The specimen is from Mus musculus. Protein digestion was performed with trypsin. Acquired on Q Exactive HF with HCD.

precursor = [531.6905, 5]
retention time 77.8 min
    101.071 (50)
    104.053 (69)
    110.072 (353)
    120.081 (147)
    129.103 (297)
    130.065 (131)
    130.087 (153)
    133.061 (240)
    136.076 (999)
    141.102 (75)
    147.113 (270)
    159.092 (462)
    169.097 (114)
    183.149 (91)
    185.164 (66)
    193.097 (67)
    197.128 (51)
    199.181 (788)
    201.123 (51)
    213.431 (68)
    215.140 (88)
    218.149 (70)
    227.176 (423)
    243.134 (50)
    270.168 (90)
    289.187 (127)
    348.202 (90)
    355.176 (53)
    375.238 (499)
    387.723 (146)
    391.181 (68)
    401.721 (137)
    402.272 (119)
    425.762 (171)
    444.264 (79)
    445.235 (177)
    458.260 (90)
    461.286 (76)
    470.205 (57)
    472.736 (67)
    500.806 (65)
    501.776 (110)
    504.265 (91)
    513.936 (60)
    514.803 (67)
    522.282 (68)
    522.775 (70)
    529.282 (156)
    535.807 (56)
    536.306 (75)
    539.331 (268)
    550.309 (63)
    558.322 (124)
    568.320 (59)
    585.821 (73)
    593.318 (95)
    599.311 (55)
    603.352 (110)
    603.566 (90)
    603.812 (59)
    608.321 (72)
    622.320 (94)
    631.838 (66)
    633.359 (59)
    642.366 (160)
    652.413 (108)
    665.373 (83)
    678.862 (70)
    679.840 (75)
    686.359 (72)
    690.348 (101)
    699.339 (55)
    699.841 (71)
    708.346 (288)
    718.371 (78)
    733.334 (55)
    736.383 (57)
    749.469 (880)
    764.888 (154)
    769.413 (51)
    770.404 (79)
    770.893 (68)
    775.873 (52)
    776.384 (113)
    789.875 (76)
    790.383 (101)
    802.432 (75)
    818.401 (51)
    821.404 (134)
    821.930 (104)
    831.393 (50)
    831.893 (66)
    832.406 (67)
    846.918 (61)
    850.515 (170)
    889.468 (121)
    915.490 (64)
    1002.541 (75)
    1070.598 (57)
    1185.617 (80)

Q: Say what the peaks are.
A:
110.072,Imm-H
129.103,y(1)-H2O
130.087,y(1)-NH3
136.076,Imm-Y
141.102,int PA-CO
147.113,y(1)
159.092,Imm-W
169.097,int PA
199.181,a(2)
201.123,y(2)-NH3
218.149,y(2)
227.176,b(2)
270.168,y(5)++
289.187,y(3)
348.202,int PLH
355.176,int PAW
375.238,y(7)++
402.272,y(4)
425.762,y(8)++
461.286,int PLHI
470.205,int PAWN[Deamidated]
513.936,y(14)+++
514.803,b(10)++
535.807,y(10)++
536.306,y(10)++ M+1
539.331,y(5)
558.322,b(11)++
593.318,y(11)++
633.359,b(13)-H2O++
642.366,b(13)++
652.413,y(6)
686.359,y(12)++
749.469,y(7)
770.404,y(14)++
850.515,y(8)
1070.598,y(10)
1185.617,y(11)

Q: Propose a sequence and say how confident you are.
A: LLLPRGGSPHSPAWN[Deamidated]GYTPLHIAAK [99%]